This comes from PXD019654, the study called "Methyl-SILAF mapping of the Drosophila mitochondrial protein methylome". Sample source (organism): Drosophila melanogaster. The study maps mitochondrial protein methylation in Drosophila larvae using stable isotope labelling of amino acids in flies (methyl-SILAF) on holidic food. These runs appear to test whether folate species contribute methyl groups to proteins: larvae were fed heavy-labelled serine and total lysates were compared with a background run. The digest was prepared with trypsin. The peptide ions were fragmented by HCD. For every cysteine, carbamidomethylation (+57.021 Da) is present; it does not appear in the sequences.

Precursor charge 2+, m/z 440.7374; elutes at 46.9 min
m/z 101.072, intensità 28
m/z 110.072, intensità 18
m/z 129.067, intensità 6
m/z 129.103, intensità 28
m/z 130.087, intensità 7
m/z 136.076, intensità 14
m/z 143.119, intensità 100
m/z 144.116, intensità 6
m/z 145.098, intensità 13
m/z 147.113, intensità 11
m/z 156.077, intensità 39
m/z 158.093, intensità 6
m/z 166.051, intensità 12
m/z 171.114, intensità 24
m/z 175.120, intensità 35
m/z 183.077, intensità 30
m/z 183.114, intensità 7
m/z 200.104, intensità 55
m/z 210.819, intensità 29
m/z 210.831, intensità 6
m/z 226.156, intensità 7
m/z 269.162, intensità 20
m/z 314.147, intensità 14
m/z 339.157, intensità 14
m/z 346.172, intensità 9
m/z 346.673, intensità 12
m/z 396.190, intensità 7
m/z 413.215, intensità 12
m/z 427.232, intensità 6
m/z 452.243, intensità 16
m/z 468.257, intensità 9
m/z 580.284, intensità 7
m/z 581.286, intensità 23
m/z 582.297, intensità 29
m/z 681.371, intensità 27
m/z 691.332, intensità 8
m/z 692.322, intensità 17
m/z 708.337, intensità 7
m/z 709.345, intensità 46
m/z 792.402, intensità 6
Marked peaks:
156.077,y1 +H
269.162,y2 +I
468.257,y4 +AQ
582.297,y5 +N
681.371,y6 +V
200.104,b2 +AQ
413.215,b4 +VN
792.402,y7-NH3
183.077,b2-NH3
396.190,b4-NH3
314.147,internal NAQ
427.232,internal NAQI
101.072,immonium Q
110.072,immonium H
Candidate: AQVNAQIH, very high
PTMs: none
Chemical formula: C37H61N13O12
Theoretical neutral mass: 879.4563 Da
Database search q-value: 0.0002
Neutral mass: 879.460 Da
Termini: one end was not made by the enzyme